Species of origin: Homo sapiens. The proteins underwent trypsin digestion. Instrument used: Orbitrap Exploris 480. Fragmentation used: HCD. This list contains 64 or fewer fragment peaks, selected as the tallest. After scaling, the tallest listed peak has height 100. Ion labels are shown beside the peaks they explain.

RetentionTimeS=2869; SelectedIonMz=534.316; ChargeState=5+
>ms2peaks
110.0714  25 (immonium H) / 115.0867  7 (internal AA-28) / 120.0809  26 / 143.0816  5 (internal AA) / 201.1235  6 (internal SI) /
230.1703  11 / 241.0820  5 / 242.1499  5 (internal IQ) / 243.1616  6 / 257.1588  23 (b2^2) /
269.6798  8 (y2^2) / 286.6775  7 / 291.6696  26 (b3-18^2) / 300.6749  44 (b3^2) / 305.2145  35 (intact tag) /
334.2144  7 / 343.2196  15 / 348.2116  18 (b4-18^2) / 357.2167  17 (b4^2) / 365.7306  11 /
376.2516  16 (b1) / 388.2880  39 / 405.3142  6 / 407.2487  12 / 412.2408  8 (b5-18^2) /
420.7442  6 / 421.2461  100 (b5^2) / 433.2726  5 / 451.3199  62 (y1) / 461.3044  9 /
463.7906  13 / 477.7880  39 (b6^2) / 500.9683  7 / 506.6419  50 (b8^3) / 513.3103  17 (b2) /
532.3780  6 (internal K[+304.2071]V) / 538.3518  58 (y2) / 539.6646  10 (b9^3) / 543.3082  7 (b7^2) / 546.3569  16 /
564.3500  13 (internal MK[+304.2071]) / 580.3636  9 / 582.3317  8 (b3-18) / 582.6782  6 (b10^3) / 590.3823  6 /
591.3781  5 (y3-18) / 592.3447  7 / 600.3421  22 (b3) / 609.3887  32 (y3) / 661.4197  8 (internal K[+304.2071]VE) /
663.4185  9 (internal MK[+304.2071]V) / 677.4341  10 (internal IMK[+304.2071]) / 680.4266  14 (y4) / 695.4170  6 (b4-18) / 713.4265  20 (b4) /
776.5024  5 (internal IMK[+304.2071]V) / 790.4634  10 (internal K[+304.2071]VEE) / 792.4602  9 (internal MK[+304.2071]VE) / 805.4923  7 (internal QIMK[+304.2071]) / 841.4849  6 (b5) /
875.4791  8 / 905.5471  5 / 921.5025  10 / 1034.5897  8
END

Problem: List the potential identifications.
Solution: {"[+304.2071]-AHSIQIMK[+304.2071]VEEIAASK[+304.2071]": 0.99}

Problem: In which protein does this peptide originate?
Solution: Large ribosomal subunit protein eL20 (RPL18A, Q02543), residues 121 to 136.